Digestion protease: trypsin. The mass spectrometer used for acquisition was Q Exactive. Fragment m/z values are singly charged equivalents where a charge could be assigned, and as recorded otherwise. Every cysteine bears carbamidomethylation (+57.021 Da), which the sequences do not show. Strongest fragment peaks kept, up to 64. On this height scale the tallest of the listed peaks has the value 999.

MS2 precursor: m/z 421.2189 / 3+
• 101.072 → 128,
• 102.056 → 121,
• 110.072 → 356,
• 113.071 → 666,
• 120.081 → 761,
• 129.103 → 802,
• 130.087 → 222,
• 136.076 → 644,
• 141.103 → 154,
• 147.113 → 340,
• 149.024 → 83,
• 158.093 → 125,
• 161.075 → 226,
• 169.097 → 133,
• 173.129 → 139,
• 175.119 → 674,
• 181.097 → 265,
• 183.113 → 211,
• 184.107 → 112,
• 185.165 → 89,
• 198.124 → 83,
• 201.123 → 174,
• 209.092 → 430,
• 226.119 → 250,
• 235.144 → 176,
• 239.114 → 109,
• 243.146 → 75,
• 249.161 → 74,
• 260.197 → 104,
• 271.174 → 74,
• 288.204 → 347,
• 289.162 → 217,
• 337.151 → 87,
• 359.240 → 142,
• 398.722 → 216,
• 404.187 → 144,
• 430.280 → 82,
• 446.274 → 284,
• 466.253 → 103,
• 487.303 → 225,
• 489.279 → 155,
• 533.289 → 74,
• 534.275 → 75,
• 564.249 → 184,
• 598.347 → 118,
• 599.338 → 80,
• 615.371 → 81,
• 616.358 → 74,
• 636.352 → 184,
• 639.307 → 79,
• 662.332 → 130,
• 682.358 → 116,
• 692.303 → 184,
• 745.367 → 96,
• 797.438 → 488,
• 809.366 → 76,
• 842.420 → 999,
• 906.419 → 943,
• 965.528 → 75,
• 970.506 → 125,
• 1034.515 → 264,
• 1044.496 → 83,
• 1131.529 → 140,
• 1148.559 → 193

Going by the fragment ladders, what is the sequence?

For precursor m/z 421.2189 and charge 3+: neutral mass 1260.635 Da.

Start at 19.018 (water plus a proton) and follow the y series from the C-terminus:
y1 175.119: +156.101 = R
y2 288.204: +113.085 = L/I
y4 533.289: +245.085 = a gap consistent with M + N
y5 662.332: +129.043 = E
y6 809.366: +147.034 = M(+15.99)
y7 906.419: +97.053 = P
y8 1034.515: +128.096 = K
y9 1148.559: +114.044 = N
Gap between the last y ion and the whole peptide (MH+): 113.08 = L/I

Putting the steps together: LNKPM(+15.99)E(245.085 Da)LR. This is not a full sequence. Any L could be I.

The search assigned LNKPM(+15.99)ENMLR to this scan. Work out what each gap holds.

- NM: calculated 245.083, observed 245.085
Total: 1260.632 Da calculated, 1260.635 Da from the precursor.

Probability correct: 99%
What each peak is: 175.119 y1 +R | 288.204 y2 +L | 533.289 y4 +NM | 662.332 y5 +E | 809.366 y6 +M(+15.99) | 906.419 y7 +P | 1034.515 y8 +K | 1148.559 y9 +N | 158.093 y1-NH3 | 271.174 y2-NH3 | 745.367 y6-CH4SO | 842.420 y7-CH4SO | 1131.529 y9-NH3 | 102.056 imm E